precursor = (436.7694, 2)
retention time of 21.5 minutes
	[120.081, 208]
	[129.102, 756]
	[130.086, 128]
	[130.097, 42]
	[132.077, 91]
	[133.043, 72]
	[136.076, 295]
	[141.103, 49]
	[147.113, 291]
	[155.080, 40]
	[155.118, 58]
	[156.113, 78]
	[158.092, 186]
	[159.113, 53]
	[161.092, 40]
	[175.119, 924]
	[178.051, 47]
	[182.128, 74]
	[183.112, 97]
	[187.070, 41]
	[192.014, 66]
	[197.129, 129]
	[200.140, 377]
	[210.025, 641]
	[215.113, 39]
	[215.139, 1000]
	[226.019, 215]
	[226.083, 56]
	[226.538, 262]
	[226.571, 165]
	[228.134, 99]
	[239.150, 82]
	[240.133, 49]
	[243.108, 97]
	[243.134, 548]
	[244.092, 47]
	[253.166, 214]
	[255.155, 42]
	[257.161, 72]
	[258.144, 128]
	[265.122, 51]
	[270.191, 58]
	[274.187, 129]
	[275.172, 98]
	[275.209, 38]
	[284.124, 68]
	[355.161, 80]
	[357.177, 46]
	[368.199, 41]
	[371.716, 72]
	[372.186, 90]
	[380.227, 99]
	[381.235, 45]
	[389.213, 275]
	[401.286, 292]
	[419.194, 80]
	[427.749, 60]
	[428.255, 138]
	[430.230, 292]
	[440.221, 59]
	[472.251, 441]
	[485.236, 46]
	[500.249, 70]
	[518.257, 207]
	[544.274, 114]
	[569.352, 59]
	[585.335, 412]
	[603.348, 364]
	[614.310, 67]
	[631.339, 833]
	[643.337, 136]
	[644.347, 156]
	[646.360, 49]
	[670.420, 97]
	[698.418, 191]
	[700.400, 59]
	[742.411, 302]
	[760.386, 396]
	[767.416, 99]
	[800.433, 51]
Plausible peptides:
  IRSDIIR (strong, 90%)
Mods: none | Calculated mass: 871.5240 Da | Mass error: +0.3 ppm | From protein: Lysine--tRNA ligase (lysS, H9UDF1) | Residues: 170-176 | Organism: Fervidobacterium pennivorans | Residues whose order the peaks leave open: S3-D4
Explained peaks: 158.09: y1-NH3; 175.12: y1; 253.17: b2-NH3; 270.19: b2; 371.72: y6-NH3(2+); 380.23: y6(2+); 401.29: y3; 428.26: p-NH3(2+); 472.25: b4; 585.34: b5; 603.35: y5; 670.42: a6; 698.42: b6

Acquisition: Material from Fervidobacterium pennivorans DSM 9078 was analysed. Recorded for this sample: strain: DSM 9078; genome: CP003260. The proteins had been digested by trypsin. For these measurements the instrument was Orbitrap Exploris 480.